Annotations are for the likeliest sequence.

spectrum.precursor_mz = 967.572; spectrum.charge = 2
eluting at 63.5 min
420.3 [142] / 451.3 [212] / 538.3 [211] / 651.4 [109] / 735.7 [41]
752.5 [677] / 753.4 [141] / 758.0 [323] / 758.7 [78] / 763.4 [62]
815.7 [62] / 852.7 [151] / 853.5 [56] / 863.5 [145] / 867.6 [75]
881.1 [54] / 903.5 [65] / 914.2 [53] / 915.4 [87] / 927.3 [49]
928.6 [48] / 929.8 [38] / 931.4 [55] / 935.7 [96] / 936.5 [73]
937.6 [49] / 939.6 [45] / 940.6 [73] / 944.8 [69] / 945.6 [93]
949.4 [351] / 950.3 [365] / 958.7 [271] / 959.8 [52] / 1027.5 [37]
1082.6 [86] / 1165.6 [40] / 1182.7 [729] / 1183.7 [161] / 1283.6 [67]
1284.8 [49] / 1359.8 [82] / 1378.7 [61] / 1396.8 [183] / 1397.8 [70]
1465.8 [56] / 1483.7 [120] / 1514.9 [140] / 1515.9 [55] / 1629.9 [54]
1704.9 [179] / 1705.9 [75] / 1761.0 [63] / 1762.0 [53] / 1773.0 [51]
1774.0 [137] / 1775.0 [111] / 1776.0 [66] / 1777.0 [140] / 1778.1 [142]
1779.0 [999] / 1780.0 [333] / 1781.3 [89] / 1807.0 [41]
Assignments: 451.3 y1, 538.3 y2, 651.4 y3, 752.5 y4, 867.6 y5, 1082.6 y7, 1514.9 y8, 758.0 y8^2, 420.3 b1, 852.7 b2, 1182.7 b5, 1283.6 b6, 1396.8 b7, 1483.7 b8, 1165.6 b5-NH3, 1378.7 b7-H2O, 1465.8 b8-H2O, 958.7 prec-H2O^2, 753.4 y4 M+1, 853.5 b2 M+1, 1183.7 b5 M+1, 1284.8 b6 M+1, 1397.8 b7 M+1, 1515.9 y8 M+1
Leading candidate: [TMTpro]-DK[TMTpro]NTDTLSK[TMTpro] (confidence 0.99)
Molecular formula: C65[13C]21H147N15[15N]6O27; Calculated mass: 1933.1302 Da; Explained intensity: 47%; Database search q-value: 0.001; Protein's organism: Homo sapiens; Measured neutral mass: 1933.129 Da; Stretches of unproven order: N3-T4

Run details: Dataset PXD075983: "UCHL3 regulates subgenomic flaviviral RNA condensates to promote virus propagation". The analysed material came from Homo sapiens. Biotin-labelled proteins captured on streptavidin magnetic beads, eluted by boiling, digested, TMT labelled, peptides fractionated; LC-MS/MS on Q Exactive Orbitrap. Sample details: strain: HEK293; material: streptavidin pulldown of cell lysate; extract: biotinylated proteins (BASU proximity labelling, streptavidin enrichment); mixed conditions: ZIKV sfRNA-BoxB or control RNA motif, Zika virus or mock infection. Protease used: trypsin. Setup: Q Exactive HF, CID. MS2 resolution: low (0.5 m/z tolerance).